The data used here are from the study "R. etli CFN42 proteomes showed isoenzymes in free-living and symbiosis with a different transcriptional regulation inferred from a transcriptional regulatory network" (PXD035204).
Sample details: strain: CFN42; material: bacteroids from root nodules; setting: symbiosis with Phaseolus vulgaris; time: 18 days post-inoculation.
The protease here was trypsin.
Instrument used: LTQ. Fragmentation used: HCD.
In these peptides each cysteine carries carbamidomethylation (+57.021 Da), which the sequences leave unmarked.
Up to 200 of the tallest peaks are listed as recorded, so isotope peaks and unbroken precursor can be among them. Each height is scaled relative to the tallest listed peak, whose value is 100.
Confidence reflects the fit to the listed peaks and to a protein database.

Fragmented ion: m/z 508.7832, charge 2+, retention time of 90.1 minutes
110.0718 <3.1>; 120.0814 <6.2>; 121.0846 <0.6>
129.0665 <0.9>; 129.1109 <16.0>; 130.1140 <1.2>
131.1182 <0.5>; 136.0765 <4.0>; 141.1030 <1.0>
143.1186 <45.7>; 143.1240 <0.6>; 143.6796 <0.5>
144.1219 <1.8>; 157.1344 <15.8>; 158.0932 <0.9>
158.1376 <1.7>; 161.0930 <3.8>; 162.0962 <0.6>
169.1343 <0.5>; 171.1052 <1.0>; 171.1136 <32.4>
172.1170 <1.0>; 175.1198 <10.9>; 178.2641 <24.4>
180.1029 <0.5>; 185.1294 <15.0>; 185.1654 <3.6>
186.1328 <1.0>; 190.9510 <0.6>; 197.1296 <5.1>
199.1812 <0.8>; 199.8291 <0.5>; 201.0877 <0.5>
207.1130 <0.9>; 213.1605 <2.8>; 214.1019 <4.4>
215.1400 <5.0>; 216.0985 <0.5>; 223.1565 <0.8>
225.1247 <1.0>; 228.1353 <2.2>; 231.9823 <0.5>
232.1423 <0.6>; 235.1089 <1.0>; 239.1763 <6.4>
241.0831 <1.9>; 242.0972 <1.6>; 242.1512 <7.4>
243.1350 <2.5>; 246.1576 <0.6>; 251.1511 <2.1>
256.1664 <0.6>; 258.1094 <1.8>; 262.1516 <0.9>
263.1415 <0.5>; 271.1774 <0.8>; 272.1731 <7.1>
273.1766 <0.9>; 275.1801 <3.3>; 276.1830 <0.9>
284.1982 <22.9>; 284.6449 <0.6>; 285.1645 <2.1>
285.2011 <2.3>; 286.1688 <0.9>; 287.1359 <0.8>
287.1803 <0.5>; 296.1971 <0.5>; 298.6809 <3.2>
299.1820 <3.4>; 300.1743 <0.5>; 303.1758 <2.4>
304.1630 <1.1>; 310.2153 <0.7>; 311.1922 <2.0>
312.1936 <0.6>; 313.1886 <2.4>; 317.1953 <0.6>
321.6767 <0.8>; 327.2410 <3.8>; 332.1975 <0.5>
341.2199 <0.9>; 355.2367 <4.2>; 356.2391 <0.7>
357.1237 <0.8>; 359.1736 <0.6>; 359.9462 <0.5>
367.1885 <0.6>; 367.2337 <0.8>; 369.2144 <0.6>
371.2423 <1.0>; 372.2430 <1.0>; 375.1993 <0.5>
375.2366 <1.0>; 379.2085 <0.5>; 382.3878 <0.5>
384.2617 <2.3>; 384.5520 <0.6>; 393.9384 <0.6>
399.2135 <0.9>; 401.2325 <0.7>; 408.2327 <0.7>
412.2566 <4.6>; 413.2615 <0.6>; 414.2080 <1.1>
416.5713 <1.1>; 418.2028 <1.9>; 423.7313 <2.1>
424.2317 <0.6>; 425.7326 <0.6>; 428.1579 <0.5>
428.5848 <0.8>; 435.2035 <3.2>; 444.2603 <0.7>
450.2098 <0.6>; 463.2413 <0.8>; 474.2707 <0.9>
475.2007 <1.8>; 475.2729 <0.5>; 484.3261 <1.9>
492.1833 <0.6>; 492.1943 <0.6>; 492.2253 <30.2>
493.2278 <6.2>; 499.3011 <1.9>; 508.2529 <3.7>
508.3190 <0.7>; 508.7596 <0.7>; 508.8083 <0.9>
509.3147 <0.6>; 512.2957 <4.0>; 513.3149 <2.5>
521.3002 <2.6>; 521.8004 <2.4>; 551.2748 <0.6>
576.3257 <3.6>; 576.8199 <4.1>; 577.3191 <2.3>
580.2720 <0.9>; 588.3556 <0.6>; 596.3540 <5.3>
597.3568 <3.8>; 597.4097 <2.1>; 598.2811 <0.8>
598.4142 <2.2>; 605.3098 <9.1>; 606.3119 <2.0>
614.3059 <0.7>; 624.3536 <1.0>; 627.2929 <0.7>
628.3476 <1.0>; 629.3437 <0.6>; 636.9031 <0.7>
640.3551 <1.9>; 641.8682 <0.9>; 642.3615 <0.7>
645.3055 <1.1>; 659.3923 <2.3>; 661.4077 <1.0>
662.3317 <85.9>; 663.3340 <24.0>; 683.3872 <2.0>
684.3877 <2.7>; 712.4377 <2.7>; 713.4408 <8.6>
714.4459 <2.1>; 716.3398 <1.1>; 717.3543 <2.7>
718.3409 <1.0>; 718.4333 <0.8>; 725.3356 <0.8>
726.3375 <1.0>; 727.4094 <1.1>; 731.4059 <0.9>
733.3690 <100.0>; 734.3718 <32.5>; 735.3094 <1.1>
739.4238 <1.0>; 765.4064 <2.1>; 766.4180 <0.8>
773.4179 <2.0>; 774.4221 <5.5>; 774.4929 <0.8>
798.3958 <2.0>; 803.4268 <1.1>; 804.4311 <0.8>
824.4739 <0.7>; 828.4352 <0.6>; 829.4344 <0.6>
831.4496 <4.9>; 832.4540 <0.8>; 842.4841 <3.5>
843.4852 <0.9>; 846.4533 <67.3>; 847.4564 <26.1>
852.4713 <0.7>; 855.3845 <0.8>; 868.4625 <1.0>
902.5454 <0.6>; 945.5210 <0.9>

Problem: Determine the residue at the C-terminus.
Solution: The residue is arginine (R).

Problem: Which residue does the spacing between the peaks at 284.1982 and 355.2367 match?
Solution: Measured gap 71.0385 versus residue mass 71.0371: a match to alanine (A).

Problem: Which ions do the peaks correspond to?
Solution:
mz,ion
129.0665,AG internal
143.1186,a2
144.1219,a2 13C
157.1344,IA-CO internal
158.0932,y1-NH3
158.1376,IA-CO internal 13C
171.1136,b2
172.1170,b2 13C
175.1198,y1
185.1294,IA internal
185.1654,VI-CO internal
186.1328,IA internal 13C
213.1605,VI internal
228.1353,GLG internal
242.1512,IAG internal
284.1982,b3
285.2011,b3 13C
287.1359,y2-NH3
304.1630,y2
327.2410,a4
341.2199,VIAG internal
355.2367,b4
356.2391,b4 13C
359.1736,GLGM internal
367.1885,y7(2+)
384.2617,a5
412.2566,b5
413.2615,b5 13C
423.7313,y8(2+)
424.2317,y8(2+) 13C
435.2035,y3
475.2007,y4-NH3
492.2253,y4
493.2278,y4 13C
605.3098,y5
606.3119,y5 13C
645.3055,y6-NH3
662.3317,y6
663.3340,y6 13C
716.3398,y7-NH3
733.3690,y7
734.3718,y7 13C
828.4352,y8-H2O
829.4344,y8-H2O 13C
846.4533,y8
847.4564,y8 13C
945.5210,y9

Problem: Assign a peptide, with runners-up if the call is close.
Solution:
1. AVIAGLGMER (0.99)

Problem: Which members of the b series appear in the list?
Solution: b2, b3, b4 and b5.

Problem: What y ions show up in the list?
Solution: y1, y2, y3, y4, y5, y6, y7, y8 and y9.